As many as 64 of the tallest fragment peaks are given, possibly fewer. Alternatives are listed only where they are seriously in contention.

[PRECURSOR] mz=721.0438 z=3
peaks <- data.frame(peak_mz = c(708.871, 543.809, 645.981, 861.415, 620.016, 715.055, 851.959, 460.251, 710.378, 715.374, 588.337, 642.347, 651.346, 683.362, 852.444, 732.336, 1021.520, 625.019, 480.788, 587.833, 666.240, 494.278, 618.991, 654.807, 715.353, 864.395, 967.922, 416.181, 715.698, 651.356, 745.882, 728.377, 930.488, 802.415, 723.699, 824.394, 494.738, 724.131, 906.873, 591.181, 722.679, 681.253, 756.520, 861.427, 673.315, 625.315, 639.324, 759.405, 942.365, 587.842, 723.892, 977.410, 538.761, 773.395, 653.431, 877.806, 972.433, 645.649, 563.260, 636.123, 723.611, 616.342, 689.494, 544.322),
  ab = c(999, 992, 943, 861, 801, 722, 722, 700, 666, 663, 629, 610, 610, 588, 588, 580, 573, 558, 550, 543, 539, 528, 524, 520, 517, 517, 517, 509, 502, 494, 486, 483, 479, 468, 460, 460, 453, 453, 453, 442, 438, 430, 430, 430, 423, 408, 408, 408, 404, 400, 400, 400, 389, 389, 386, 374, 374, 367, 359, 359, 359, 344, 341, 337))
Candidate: DKGDKKTITVSQDEGVRPST
Conf.: 0.90
Modified residues: none | Mass error: +3.4 ppm | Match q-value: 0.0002 | Observed mass: 2160.110 Da
Peak labels: 416.18 b4, 460.25 y4, 494.28 b9++, 494.74 y9++, 543.81 b10++, 616.34 y6, 642.35 b12-H2O++, 651.36 b12++, 708.87 b13++, 715.37 precursor-NH3+++, 773.40 b14++, 1021.52 b19++

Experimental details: Biological source: Mus musculus. Sample conditions: material: liver; extract: endogenous peptide extract. The peptides under study were measured in the absence of a protease digestion step. Spectra were acquired on timsTOF HT.